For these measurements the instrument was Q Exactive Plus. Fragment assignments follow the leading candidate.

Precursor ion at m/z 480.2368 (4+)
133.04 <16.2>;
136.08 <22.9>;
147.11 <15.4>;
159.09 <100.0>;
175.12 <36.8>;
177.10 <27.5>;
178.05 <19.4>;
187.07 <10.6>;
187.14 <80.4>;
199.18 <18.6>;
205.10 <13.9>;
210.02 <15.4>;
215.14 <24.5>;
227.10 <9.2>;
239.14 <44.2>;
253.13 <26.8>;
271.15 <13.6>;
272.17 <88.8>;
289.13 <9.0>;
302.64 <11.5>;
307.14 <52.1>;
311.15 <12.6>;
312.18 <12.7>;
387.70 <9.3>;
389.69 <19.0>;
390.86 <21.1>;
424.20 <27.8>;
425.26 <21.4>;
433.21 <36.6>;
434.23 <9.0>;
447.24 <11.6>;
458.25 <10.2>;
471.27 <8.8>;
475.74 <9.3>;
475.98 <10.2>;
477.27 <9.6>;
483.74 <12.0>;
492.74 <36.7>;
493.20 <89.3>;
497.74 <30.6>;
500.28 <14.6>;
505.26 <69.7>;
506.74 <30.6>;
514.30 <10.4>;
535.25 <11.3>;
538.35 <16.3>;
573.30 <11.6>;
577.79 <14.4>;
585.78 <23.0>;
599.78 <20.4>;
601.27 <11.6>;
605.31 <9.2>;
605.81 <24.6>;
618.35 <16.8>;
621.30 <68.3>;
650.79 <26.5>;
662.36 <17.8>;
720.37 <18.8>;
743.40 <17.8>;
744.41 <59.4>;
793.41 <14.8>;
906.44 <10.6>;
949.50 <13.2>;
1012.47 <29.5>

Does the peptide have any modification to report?
Yes, it is modified: carbamidomethylation on C6 and carbamidomethylation on C14.

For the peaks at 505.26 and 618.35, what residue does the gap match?
Between the peaks lies a gap of 113.09, matching leucine or isoleucine (L/I), for which the residue mass is 113.08.

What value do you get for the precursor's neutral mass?
1916.918 Da = 4 × (m/z − 1.00728).

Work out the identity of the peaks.
- imm(W), 159.09
- y4, 493.20
- b4, 505.26
- y5, 621.30
- y2, 307.14
- b7++, 433.21
- b8-H2O++, 497.74
- b8++, 506.74
- b8, 1012.47
- b7-H2O++, 424.20
- b4++, 253.13
- y10++, 650.79
- b9++, 599.78
- b6++, 389.69
- y6, 720.37
- b5, 618.35
- imm(C(cam)), 133.04
- y1, 147.11
- b2, 271.15
- y5++, 311.15
- y5-NH3++, 302.64
- y7, 906.44
- internal-GE, 187.07
- prec-NH3++++, 475.98
- a4, 477.27
- y2-H2O, 289.13
- internal-WVKG, 471.27

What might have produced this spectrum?
NRPHIC(+57.02)SFWVKGEC(+57.02)K, probability 99%

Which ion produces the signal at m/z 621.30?
m/z 621.30 is assigned as y5, that is, the last 5 residues (KGECK), charge 1+.